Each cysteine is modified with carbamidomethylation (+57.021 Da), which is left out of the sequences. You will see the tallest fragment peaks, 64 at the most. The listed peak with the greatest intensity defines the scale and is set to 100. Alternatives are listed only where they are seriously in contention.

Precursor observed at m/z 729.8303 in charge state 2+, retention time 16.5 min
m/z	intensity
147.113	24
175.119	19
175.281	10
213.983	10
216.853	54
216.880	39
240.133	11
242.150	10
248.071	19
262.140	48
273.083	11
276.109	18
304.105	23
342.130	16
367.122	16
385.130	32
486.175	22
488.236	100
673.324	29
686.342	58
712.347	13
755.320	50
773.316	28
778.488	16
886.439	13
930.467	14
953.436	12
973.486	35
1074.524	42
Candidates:
  SCHTSSLPTPEDK - 0.99
Molecular formula: C59H95N17O24S | Calculated monoisotopic mass: 1457.6457 Da | Mass error: +0.3 ppm | Matched intensity: 63% | Backbone bonds with an ion: 8 of 12 | Measured neutral mass: 1457.646 Da | Stretches of unproven order: S1-C2, S6-L7, P8-T9, P10-E11
Assignments: y1 = 147.113, b2 = 248.071, y2 = 262.140, int. PED = 342.130, b3-H2O = 367.122, b3 = 385.130, b4 = 486.175, y4 = 488.236, y6 = 686.342, b7-H2O = 755.320, b7 = 773.316, y8 = 886.439, y9 = 973.486, y10 = 1074.524

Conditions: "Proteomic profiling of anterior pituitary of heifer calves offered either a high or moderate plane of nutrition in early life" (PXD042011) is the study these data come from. The origin of the sample is Bos taurus. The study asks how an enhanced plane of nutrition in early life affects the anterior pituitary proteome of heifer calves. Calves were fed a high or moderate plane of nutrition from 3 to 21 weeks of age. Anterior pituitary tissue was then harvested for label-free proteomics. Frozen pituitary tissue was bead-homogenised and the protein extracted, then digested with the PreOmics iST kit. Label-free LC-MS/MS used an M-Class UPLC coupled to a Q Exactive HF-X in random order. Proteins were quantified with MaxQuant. Experimental condition: material: anterior pituitary; time: 21 weeks of age. For digestion, trypsin was used. MS/MS fragmentation: HCD.